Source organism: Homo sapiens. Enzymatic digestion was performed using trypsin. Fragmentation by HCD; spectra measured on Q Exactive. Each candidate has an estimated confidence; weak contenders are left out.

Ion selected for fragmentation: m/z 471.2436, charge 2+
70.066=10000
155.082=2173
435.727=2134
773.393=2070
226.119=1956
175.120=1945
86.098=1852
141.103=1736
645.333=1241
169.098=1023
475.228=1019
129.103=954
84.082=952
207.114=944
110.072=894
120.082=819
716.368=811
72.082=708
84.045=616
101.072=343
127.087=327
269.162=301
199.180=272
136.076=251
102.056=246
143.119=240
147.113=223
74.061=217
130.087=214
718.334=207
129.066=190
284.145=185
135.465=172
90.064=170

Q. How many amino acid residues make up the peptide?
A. It contains 10 residues.

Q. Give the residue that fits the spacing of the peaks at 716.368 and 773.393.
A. The spacing comes out at 57.025. That corresponds to glycine (G), residue mass 57.021.

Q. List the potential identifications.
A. APGAGLGQDR
Estimated probability: 0.99

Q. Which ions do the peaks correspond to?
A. {"imm. P": 70.066, "int PG": 155.082, "y9++": 435.727, "y8": 773.393, "b3": 226.119, "y1": 175.120, "imm. L/I": 86.098, "a2": 141.103, "y6": 645.333, "b2": 169.098, "y4": 475.228, "y7": 716.368, "imm. Q-NH3": 84.045, "imm. Q": 101.072, "int PG-CO": 127.087, "int GA": 129.066}

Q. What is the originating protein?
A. Emerin (EMD, P50402), residues 212 to 221.

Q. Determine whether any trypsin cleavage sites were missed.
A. No site was missed.

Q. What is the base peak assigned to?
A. The ion at m/z 70.066 is imm. P, corresponding to the immonium ion of proline.

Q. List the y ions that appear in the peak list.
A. y1, y4, y6, y7, y8 and y9.